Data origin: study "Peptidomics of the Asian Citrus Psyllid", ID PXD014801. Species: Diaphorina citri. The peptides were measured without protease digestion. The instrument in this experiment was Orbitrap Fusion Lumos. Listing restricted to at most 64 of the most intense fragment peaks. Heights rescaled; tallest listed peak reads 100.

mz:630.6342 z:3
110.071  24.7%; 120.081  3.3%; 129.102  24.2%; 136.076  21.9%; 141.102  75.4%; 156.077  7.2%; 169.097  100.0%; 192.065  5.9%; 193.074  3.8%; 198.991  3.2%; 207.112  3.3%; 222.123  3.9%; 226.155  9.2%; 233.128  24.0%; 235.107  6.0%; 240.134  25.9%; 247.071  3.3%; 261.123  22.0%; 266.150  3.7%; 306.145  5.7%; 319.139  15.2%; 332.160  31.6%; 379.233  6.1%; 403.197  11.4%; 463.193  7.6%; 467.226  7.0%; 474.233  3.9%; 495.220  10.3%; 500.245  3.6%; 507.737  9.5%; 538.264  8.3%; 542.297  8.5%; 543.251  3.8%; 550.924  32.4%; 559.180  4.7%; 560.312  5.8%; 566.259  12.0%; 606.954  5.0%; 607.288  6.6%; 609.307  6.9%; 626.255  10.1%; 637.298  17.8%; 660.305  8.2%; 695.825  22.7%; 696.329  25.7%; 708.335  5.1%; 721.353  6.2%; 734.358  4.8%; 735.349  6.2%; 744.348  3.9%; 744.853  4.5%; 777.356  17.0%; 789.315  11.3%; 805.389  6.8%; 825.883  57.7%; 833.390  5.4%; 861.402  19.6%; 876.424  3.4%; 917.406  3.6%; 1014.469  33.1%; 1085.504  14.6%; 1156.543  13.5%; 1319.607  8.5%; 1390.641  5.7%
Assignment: APAPYAYAAPKYYGSHY 99%
Chemical formula: C92H120N20O24; Monoisotopic mass: 1888.8784 Da; Error: +1.2 ppm; Share of listed intensity explained: 85%; Backbone bonds with an ion: 14 of 16; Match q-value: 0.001; Neutral mass: 1888.881 Da; Residues whose order the peaks leave open: G14-S15, H16-Y17
Peak labels:
* 110.07 = H immonium
* 136.08 = Y immonium
* 141.10 = a2
* 169.10 = b2
* 207.11 = int. YA-CO
* 222.12 = b3-H2O
* 226.16 = int. PK
* 233.13 = int. PY-CO
* 235.11 = int. YA
* 240.13 = b3
* 261.12 = int. PY
* 266.15 = int. PAP
* 306.15 = int. AYA
* 319.14 = y2
* 332.16 = int. APY
* 403.20 = int. APYA
* 463.19 = y4
* 495.22 = int. PYAY
* 500.25 = b5
* 507.74 = y8(2+)
* 543.25 = y9(2+)
* 550.92 = y14(3+)
* 566.26 = int. PYAYA
* 606.95 = y16(3+)
* 607.29 = y16(3+) M+1
* 609.31 = int. PKYYG
* 626.26 = y5
* 637.30 = int. PYAYAA
* 660.31 = y11(2+)
* 695.83 = y12(2+)
* 696.33 = y12(2+) M+1
* 777.36 = y13(2+)
* 789.32 = y6
* 805.39 = b8
* 825.88 = y14(2+)
* 861.40 = y15(2+)
* 876.42 = b9
* 917.41 = y7
* 1014.47 = y8
* 1085.50 = y9
* 1156.54 = y10
* 1319.61 = y11
* 1390.64 = y12